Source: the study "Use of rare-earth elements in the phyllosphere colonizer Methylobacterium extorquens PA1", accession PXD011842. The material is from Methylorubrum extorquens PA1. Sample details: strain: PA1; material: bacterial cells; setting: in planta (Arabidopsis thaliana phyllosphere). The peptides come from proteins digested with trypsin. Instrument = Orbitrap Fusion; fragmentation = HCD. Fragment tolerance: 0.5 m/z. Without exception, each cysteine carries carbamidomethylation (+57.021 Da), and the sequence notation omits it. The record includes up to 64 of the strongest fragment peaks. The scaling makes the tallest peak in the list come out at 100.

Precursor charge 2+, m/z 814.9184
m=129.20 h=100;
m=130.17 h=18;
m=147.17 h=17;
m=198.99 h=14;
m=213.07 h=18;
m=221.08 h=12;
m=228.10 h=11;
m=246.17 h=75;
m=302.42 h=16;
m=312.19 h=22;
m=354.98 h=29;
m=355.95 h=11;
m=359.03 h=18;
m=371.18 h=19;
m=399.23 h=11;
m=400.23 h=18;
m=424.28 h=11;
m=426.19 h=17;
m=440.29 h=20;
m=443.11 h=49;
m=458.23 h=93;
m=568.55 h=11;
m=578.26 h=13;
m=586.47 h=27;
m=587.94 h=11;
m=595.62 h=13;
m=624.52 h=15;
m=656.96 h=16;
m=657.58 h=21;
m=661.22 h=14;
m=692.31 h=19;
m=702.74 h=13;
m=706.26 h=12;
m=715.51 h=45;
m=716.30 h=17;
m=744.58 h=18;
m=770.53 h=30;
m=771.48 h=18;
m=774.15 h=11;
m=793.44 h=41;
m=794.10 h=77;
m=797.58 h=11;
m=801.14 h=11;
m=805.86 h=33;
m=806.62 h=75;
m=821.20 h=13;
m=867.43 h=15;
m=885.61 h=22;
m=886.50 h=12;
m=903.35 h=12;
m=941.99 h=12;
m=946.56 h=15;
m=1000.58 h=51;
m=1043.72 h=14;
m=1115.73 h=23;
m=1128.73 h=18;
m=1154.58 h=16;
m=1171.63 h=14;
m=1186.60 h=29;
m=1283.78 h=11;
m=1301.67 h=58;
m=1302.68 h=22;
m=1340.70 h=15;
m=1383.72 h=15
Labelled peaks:
y(1) +K	147.17
y(2) +V	246.17
y(4) +PD	458.23
y(5) +K	586.47
y(6) +A	657.58
y(7) +L	770.53
y(8) +D	885.61
y(9) +D	1000.58
y(10) +W	1186.60
y(11) +D	1301.67
y(12)++ +K	715.51
b(6)	744.58
b(9) +DLA	1043.72
b(10) +K	1171.63
b(12) +PD	1383.72
y(1)-H2O	129.20
y(4)-H2O	440.29
b(4)-NH3	426.19
b(10)-NH3	1154.58
b(4) or y(8)++	443.11
precursor-H2O++	805.86
y(7) M+1	771.48
y(8) M+1	886.50
y(11) M+1	1302.68
Putative peptide: [+43.0058]-GVKDWDDLAKPDVK - 85%
PTMs: carbamylation on the N-terminus | Molecular formula: C72H113N19O24 | Monoisotopic mass: 1627.8206 Da | Mass error: +1.0 ppm | Share of listed intensity explained: 52% | Cleavages seen: 11 of 13 | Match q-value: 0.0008 | Neutral mass: 1627.822 Da | Order taken from the database: G1-V2, P11-D12